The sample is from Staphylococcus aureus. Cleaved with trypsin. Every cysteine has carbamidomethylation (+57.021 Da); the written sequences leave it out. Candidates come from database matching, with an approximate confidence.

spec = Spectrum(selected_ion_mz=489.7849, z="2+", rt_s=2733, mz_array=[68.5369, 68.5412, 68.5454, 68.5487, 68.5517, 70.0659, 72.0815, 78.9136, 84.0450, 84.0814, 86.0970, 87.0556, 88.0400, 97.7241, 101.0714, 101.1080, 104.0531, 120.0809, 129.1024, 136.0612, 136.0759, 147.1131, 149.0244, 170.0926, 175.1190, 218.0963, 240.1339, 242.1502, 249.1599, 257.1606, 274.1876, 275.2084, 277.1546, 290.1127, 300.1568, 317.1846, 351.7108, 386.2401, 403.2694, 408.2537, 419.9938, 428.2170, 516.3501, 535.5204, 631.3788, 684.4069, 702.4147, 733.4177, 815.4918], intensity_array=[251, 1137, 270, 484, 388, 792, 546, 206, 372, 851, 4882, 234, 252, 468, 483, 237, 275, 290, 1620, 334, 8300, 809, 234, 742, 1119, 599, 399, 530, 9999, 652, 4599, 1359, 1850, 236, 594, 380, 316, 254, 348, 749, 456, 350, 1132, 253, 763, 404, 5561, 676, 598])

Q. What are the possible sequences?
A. YIADIQKK 99%

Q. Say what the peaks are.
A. imm Q-NH3 at 84.0450, imm K-NH3 at 84.0814, imm L/I at 86.0970, imm D at 88.0400, imm Q at 101.0714, imm K at 101.1080, y(1)-H2O at 129.1024, imm Y at 136.0759, y(1) at 147.1131, internal IQ at 242.1502, a(2) at 249.1599, internal QK at 257.1606, y(2) at 275.2084, b(2) at 277.1546, internal IAD at 300.1568, y(6) 2+ at 351.7108, y(3)-NH3 at 386.2401, y(3) at 403.2694, y(7) 2+ at 408.2537, internal ADIQ at 428.2170, y(4) at 516.3501, y(5) at 631.3788, y(6)-H2O at 684.4069, y(6) at 702.4147, y(7) at 815.4918

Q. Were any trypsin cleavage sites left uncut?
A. Yes, 1; the enzyme did not cut after K7.

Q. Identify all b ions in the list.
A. b2.